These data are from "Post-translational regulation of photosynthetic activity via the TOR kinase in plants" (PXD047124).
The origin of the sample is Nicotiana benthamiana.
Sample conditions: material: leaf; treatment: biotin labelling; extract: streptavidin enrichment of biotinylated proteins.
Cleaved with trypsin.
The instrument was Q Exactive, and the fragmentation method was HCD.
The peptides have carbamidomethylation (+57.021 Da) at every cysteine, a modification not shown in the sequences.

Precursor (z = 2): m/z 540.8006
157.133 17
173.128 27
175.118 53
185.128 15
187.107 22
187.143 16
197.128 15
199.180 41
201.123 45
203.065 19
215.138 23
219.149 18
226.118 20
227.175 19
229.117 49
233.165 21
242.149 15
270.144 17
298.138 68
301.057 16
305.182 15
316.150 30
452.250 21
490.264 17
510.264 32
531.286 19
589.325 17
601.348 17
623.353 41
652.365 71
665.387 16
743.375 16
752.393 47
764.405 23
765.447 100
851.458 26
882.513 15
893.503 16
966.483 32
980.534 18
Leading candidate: DSILISFASK
P(correct): 0.99
PTMs: none | Chemical formula: C49H81N11O16 | Theoretical neutral mass: 1079.5863 Da | Precursor error: +0.3 ppm | Intensity explained: 30% | Bond coverage: 6 of 9 | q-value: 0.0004 | Stretches of unproven order: D1-S2, A8-K10
Annotated peaks:
  203.07 b2
  270.14 y5^2
  298.14 b3-H2O
  305.18 y3
  316.15 b3
  452.25 y4
  652.37 y6
  765.45 y7